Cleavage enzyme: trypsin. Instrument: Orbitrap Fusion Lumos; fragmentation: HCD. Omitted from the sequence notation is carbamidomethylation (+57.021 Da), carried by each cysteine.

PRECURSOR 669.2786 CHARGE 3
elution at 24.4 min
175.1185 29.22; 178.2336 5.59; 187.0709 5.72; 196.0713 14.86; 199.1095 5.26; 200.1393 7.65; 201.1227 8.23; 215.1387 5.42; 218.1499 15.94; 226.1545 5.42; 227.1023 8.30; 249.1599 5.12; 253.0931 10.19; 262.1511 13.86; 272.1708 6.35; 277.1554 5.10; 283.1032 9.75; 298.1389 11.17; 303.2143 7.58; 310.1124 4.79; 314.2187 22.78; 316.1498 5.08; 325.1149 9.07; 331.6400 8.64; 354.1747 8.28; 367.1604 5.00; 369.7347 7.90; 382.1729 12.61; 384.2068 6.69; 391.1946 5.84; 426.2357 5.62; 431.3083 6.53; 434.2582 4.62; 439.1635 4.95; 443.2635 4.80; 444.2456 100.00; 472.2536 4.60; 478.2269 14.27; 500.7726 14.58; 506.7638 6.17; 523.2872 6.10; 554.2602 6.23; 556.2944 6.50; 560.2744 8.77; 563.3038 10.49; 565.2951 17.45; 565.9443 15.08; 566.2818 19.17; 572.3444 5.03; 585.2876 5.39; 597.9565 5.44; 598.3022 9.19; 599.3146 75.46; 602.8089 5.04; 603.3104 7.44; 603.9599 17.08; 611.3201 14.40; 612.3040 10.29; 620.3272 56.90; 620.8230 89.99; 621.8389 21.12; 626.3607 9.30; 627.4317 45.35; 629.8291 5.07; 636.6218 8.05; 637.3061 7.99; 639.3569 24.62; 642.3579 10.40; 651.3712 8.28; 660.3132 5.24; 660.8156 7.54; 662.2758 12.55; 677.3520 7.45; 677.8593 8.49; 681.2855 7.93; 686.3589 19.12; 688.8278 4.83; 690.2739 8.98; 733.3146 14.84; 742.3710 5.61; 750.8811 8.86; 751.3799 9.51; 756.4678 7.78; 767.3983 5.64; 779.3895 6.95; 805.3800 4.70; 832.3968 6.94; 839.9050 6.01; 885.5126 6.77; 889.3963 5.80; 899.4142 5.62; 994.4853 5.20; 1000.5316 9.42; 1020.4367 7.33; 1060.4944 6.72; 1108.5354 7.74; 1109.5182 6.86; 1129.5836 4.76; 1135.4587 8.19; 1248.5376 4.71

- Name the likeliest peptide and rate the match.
  GGS[Phospho]S[Phospho]GEELEDEEPVKKR (firm)

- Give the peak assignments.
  {"175.1185": "y1", "303.2143": "y2", "314.2187": "y5^2", "369.7347": "y6-H2O^2", "431.3083": "y3", "434.2582": "y7-H2O^2", "443.2635": "y7^2", "500.7726": "y8^2", "556.2944": "y9-H2O^2", "565.2951": "y9^2", "621.8389": "y10^2", "627.4317": "y5", "636.6218": "precursor-H3PO4^3", "677.3520": "y11-H2O^2", "677.8593": "y11-H2O^2 iso1", "686.3589": "y11^2", "742.3710": "y12-NH3^2", "750.8811": "y12^2", "751.3799": "y12^2 iso1", "756.4678": "y6", "779.3895": "y13^2", "885.5126": "y7", "1000.5316": "y8", "1129.5836": "y9"}

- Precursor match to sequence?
  The calculated value is m/z 669.2766, and the resulting error is +3.0 ppm.